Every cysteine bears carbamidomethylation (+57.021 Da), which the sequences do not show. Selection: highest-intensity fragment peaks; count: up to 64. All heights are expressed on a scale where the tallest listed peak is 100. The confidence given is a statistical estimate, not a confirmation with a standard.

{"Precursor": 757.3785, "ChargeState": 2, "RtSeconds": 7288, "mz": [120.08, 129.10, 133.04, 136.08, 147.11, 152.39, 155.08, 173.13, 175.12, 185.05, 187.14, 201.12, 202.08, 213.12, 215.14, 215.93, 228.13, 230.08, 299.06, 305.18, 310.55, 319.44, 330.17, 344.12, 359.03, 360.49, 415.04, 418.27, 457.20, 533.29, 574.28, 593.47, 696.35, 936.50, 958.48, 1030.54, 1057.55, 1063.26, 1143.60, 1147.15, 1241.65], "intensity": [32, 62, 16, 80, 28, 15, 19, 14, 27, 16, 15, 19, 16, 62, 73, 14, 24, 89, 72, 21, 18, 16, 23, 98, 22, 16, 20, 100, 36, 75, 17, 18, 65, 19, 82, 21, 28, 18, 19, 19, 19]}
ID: NDNLVYVYN[+0.9840]LGTK
Estimated probability: 0.99
Modified residues: deamidation on N9 | Formula: C68H104N16O23 | Bond coverage: 9 of 12 | Precursor neutral mass: 1512.742 Da | Order taken from the database: N1-D2, Y6-V7, G11-T12
Assigned peaks:
ion	m/z
y1-H2O	129.10
immonium Y	136.08
y1	147.11
a2	202.08
NL internal	228.13
b2	230.08
y3	305.18
b3	344.12
y4	418.27
b4	457.20
y5	533.29
y6	696.35
y8	958.48
y9	1057.55

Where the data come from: The sample was prepared from Homo sapiens. Experimental condition: material: omental adipose tissue; method: label-free, Q Exactive. Digestion: trypsin. Fragmentation was carried out by HCD.